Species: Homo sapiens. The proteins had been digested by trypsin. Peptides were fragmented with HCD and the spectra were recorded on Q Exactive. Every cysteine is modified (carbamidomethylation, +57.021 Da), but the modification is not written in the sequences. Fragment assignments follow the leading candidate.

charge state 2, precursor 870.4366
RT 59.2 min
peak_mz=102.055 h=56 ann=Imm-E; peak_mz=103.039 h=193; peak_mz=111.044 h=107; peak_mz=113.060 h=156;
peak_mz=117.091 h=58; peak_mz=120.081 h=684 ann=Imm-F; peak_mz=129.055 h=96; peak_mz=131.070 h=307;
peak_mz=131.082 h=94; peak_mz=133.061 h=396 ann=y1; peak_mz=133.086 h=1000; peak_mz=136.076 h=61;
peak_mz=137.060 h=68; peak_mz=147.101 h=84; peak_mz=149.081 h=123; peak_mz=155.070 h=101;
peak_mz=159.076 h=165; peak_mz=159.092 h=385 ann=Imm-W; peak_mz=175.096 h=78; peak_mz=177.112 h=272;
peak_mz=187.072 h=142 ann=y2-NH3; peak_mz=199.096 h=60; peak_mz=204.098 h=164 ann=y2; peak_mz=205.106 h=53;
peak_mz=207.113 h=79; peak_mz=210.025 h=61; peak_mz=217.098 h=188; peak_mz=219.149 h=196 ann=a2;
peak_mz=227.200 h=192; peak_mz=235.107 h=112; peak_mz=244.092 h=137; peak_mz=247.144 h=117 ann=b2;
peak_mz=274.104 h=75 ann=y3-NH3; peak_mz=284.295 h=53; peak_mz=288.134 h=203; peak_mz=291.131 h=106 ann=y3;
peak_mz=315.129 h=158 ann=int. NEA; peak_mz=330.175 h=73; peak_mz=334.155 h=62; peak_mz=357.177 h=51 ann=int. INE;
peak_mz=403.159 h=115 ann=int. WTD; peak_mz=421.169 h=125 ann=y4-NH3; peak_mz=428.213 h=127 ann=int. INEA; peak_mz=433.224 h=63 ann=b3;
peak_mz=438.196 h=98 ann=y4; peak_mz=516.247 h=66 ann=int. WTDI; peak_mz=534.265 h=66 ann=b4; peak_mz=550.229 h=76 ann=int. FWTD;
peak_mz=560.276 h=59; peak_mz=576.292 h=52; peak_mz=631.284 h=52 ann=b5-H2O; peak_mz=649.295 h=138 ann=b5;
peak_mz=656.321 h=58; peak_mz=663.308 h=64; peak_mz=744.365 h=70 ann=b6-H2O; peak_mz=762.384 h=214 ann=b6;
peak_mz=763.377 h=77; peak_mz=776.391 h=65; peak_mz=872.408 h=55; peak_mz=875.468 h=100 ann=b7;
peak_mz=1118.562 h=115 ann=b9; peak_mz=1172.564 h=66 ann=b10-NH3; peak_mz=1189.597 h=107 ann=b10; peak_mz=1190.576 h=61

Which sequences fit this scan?
VFWTDIINEAIFSAN [secure, 99%]

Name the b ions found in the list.
b2, b3, b4, b5, b6, b7, b9 and b10.

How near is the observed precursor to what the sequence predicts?
Since the calculated m/z is 870.4356, the error works out to +1.2 ppm.

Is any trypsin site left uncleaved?
Zero missed sites.

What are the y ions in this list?
y1, y2, y3 and y4.